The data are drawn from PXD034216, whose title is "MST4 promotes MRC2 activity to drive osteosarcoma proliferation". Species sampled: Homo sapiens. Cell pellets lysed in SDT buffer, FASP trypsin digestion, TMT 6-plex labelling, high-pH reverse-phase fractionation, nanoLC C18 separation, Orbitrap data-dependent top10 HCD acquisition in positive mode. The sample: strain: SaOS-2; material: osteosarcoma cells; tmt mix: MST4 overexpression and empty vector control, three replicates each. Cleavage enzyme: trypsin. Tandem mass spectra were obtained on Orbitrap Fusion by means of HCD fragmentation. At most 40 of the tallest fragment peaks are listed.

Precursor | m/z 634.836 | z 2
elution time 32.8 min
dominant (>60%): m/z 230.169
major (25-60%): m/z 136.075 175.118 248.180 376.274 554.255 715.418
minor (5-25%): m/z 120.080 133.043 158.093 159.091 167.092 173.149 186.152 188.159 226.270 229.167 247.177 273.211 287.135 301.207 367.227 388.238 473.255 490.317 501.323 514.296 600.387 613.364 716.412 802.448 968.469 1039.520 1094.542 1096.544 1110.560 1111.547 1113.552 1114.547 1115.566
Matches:
- [TMT6plex]-ASIVDSYER: 99%
Chemical formula: C52[13C]4H90N13[15N]O19
Backbone bonds with an ion: 7 of 8
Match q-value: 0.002
Source protein: Eukaryotic translation initiation factor 3 subunit F (EIF3F, O00303)
Location: 100-108
Measured neutral mass: 1267.657 Da
Matched peaks: 136.075 = Imm-Y; 158.093 = y1-NH3; 175.118 = y1; 230.169 = cleaved tag; 273.211 = a1; 287.135 = y2-NH3; 301.207 = b1; 388.238 = b2; 501.323 = b3; 554.255 = y4; 600.387 = b4; 715.418 = b5; 802.448 = b6; 968.469 = y8; 1094.542 = b8